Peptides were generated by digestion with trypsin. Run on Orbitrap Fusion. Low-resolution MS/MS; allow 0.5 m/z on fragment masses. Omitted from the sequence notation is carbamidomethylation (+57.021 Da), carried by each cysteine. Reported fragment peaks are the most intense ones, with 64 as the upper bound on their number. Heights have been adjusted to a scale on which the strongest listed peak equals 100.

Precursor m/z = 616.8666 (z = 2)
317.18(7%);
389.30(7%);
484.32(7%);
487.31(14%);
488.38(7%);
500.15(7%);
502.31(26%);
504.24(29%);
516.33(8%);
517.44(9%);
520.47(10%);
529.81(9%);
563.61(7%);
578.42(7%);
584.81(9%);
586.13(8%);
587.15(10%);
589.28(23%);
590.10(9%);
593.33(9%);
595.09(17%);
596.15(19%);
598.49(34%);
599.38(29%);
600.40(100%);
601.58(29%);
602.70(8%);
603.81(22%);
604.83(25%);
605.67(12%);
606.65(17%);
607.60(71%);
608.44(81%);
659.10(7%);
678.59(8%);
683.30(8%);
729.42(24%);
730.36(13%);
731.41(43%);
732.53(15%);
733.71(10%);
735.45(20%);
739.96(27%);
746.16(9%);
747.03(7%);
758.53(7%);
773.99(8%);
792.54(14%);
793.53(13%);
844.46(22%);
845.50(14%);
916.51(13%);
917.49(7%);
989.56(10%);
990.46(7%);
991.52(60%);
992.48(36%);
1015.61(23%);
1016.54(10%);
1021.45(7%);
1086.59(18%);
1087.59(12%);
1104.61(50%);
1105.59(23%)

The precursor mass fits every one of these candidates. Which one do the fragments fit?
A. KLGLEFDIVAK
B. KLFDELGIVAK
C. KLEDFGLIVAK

The peptide is KLFDELGIVAK (B). Ion matches (b and y): 6 for A, 13 for B and 8 for C.

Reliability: secure, 99%
Fragment assignments: 600.40 -> y6, 607.60 -> prec-H2O^2+, 991.52 -> y9, 1104.61 -> y10, 992.48 -> y9 isotope, 601.58 -> y6 isotope, 504.24 -> b4, 729.42 -> y7, 1105.59 -> y10 isotope, 1015.61 -> b9, 844.46 -> y8, 1086.59 -> b10, 487.31 -> y5, 845.50 -> y8 isotope, 730.36 -> y7 isotope, 916.51 -> b8, 1016.54 -> b9 isotope, 389.30 -> b3, 317.18 -> y3, 917.49 -> b8 isotope